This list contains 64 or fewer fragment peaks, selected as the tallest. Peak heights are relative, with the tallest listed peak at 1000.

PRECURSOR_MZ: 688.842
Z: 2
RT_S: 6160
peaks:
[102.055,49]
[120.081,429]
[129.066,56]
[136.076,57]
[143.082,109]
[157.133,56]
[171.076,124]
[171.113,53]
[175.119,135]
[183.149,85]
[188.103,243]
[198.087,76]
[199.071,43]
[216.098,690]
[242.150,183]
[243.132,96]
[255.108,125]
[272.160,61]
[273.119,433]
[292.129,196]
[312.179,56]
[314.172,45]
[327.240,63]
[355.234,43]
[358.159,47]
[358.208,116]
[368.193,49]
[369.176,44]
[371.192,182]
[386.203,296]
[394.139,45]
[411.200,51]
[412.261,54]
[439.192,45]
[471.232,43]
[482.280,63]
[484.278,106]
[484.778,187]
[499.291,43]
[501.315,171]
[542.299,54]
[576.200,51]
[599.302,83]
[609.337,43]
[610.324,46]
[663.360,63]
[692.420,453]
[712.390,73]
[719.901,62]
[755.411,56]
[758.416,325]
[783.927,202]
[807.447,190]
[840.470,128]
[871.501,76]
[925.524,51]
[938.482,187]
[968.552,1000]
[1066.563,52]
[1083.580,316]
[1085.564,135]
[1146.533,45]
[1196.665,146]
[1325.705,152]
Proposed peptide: SGFFMDPLGIHR, 0.99
Monoisotopic mass: 1375.6707 Da
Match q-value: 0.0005
Termini: one end was not made by the enzyme
Peak annotations: [(120.081, "immonium F"), (175.119, "y1"), (292.129, "b3"), (312.179, "y2"), (411.200, "a4"), (439.192, "b4"), (482.280, "y4"), (692.420, "y6"), (807.447, "y7"), (938.482, "y8"), (1085.564, "y9")]

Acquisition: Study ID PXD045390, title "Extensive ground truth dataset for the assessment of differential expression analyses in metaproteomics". The proteins were cleaved with trypsin. Spectra were recorded on Orbitrap Exploris 480 using HCD fragmentation.